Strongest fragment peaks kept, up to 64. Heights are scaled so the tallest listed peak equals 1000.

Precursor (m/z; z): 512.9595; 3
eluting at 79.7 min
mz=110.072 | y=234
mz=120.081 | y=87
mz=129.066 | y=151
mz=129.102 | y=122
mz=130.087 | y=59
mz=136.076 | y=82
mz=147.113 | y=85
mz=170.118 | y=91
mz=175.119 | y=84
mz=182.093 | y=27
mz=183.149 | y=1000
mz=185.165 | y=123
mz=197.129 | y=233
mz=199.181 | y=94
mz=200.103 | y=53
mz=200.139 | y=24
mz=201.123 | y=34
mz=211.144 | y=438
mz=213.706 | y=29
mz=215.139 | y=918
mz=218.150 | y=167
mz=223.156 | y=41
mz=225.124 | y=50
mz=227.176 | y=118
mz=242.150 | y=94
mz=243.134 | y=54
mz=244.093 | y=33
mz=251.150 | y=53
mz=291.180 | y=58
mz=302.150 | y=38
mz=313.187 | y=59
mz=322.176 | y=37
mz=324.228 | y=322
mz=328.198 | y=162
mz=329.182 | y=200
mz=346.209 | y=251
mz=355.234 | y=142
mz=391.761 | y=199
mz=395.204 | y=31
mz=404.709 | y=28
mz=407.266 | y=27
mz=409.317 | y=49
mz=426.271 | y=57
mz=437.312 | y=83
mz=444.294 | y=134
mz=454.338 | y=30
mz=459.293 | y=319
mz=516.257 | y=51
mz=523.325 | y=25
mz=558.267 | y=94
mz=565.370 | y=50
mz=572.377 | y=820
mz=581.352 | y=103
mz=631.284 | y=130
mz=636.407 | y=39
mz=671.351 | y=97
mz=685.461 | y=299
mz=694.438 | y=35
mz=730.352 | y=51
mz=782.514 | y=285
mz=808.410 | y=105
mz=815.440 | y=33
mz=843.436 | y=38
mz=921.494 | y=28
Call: RPFN[Deamidated]DVLLHGLVR
ID confidence: very likely, 85%
Other candidates: none of these (long shot, 15%)
Theoretical neutral mass: 1535.8572 Da
Protein: Valine--tRNA ligase (valS, Q931Q1)
Taxon: Staphylococcus aureus
Precursor neutral mass: 1535.857 Da
Stretches of unproven order: R1-N4, G10-V12
Assignments: 110.072 imm. H | 444.294 y4 | 631.284 b5 | 581.352 y5 | 120.081 imm. F | 175.119 y1 | 291.180 y5++ | 516.257 b4 | 730.352 b6 | 843.436 b7 | 694.438 y6 | 815.440 a7

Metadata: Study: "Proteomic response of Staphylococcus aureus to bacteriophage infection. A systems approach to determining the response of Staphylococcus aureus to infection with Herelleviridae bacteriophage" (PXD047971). Sample source (organism): Staphylococcus aureus. Experimental condition: strain: SA191REV (sequence type 239); material: cells; medium: LB. The peptides result from digestion with trypsin. Spectra from Q Exactive HF.